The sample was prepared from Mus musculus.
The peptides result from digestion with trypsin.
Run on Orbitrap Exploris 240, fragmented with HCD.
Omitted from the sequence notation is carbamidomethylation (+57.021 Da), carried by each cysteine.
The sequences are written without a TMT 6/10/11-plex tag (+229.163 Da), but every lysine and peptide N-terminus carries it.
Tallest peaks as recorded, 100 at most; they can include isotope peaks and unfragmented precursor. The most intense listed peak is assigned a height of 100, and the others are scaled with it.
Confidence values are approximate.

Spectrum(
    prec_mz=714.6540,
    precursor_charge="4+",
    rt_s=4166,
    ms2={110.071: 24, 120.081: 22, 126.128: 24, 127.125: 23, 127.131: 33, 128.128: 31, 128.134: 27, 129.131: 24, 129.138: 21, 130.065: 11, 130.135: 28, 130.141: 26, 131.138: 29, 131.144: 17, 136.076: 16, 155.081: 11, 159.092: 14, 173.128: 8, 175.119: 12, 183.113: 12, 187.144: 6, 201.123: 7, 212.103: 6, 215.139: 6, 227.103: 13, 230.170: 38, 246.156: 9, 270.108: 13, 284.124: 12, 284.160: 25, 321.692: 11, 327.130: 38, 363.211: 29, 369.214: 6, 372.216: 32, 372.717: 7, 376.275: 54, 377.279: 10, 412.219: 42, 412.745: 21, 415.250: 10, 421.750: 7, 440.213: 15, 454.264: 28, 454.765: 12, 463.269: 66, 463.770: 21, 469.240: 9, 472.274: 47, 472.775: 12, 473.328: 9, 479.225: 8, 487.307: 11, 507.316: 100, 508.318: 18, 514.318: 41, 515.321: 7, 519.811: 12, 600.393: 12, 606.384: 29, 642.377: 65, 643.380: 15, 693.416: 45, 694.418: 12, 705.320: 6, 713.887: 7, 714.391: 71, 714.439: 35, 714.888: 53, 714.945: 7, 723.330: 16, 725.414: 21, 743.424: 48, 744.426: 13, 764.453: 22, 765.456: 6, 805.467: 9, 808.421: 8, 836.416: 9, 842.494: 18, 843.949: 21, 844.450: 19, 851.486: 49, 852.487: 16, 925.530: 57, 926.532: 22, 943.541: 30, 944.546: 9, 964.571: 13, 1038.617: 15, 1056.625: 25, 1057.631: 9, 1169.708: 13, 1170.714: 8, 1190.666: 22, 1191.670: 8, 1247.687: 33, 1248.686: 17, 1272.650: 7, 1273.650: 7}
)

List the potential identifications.
AGGVQTVTLIPGDGIGPEISASVMK
Match probability: 0.99

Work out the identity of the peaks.
126.128 reporter ion
127.125 reporter ion
127.131 reporter ion
128.128 reporter ion
128.134 reporter ion
129.131 reporter ion
129.138 reporter ion
130.135 reporter ion
130.141 reporter ion
131.138 reporter ion
131.144 reporter ion
155.081 int(PG)
173.128 int(TV-CO)
183.113 int(TV-H2O)
187.144 int(TL-CO)
201.123 int(TV)
215.139 int(TL)
227.103 int(PE)
230.170 tag ion
270.108 int(PGD)
284.124 int(GPE)
327.130 int(PGDG)
376.275 y1
377.279 y1 13C
415.250 b3
440.213 int(PGDGI)
507.316 y2
508.318 y2 13C
514.318 b4
515.321 b4 13C
606.384 y3
642.377 b5
643.380 b5 13C
693.416 y4
694.418 y4 13C
725.414 b6-H2O
743.424 b6
744.426 b6 13C
764.453 y5
765.456 y5 13C
842.494 b7
843.949 y15^2
844.450 y15^2 13C
851.486 y6
852.487 y6 13C
925.530 b8-H2O
926.532 b8-H2O 13C
943.541 b8
944.546 b8 13C
964.571 y7
1038.617 b9-H2O
1056.625 b9
1057.631 b9 13C
1169.708 b10
1170.714 b10 13C
1190.666 y9
1191.670 y9 13C
1247.687 y10
1248.686 y10 13C

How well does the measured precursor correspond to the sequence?
The error is -0.4 ppm relative to the theoretical m/z of 714.6543.

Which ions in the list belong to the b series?
b3, b4, b5, b6, b7, b8, b9 and b10.

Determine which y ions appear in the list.
y1, y2, y3, y4, y5, y6, y7, y9, y10 and y15.

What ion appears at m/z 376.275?
mz=376.275; ion=y1; description=the last residue (K), charge 1+